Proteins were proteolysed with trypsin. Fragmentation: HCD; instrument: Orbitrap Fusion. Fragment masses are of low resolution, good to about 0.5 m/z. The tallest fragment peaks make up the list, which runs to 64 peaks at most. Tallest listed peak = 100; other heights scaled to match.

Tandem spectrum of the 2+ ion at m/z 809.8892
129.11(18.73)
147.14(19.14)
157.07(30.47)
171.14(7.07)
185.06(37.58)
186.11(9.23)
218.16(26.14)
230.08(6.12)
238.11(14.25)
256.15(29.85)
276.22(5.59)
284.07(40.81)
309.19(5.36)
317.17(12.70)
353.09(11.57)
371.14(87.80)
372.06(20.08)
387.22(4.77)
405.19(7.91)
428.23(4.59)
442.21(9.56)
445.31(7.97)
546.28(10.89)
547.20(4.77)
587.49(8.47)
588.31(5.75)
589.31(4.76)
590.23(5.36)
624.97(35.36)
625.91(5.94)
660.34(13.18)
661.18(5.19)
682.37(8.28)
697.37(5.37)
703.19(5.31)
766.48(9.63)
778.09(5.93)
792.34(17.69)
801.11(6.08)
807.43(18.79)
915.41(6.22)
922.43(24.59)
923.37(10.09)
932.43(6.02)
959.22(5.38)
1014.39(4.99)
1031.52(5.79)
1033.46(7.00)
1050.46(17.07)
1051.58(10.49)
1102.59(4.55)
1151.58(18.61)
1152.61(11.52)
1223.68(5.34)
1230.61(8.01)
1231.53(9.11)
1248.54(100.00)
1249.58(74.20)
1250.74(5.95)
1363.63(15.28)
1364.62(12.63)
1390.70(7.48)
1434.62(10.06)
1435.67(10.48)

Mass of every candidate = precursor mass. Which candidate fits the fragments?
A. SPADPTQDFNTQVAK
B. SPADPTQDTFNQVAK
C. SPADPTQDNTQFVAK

SPADPTQDFNTQVAK, labeled A.

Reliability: 99%
Fragment ions: y1 147.14 | y2 218.16 | y3 317.17 | y4 445.31 | y5 546.28 | y6 660.34 | y7 807.43 | y8 922.43 | y9 1050.46 | y10 1151.58 | y11 1248.54 | y11++ 624.97 | y12 1363.63 | y12++ 682.37 | y13 1434.62 | y14++ 766.48 | b2 185.06 | b3 256.15 | b4 371.14 | b7 697.37 | y1-H2O 129.11 | y4-NH3 428.23 | y9-NH3 1033.46 | y11-H2O 1230.61 | y11-NH3 1231.53 | b3-H2O 238.11 | b4-H2O 353.09 | a2 157.07 | precursor-H2O++ 801.11 | b4 isotope 372.06 | y5 isotope 547.20 | y6 isotope 661.18 | y8 isotope 923.37 | y9 isotope 1051.58 | y10 isotope 1152.61 | y11 isotope 1249.58 | y12 isotope 1364.62 | y13 isotope 1435.67